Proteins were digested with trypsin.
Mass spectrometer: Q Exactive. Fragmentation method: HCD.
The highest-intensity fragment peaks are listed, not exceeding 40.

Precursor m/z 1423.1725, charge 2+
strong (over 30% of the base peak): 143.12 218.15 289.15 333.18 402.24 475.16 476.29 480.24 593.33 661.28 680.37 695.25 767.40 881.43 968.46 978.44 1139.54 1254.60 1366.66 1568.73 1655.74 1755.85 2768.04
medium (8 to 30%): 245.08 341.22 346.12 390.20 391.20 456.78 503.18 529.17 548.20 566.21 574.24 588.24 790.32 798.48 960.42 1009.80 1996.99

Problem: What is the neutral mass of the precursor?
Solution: 2844.330 Da, which is the difference m/z − 1.00728 multiplied by 2.

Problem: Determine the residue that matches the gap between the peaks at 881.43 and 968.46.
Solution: The gap amounts to 87.03; the matching residue is serine (S) at residue mass 87.03.

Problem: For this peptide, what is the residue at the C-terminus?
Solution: That is lysine (K).

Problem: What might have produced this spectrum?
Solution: GILGYTEDEIVSSDLNGNSNSSIFDAK - 99%

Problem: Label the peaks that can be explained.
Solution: y2+ = 218.15, y3+ = 333.18, y4+ = 480.24, y5+ = 593.33, y6+ = 680.37, y7+ = 767.40, y8+ = 881.43, y9+ = 968.46, y11+ = 1139.54, y13+ = 1366.66, y15+ = 1568.73, y16+ = 1655.74, b4+ = 341.22, b9+ = 978.44, b9-H2O+ = 960.42, a2+ = 143.12, int(ED) = 245.08, int(TED) = 346.12, int(TEDE) = 475.16

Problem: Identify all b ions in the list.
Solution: b4 and b9.

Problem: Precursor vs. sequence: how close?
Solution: By calculation the m/z is 1423.1723, which means an error of +0.1 ppm.

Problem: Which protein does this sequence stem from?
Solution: Glyceraldehyde-3-phosphate dehydrogenase (MMYC01_202119, G0Z838), residues 271 to 297.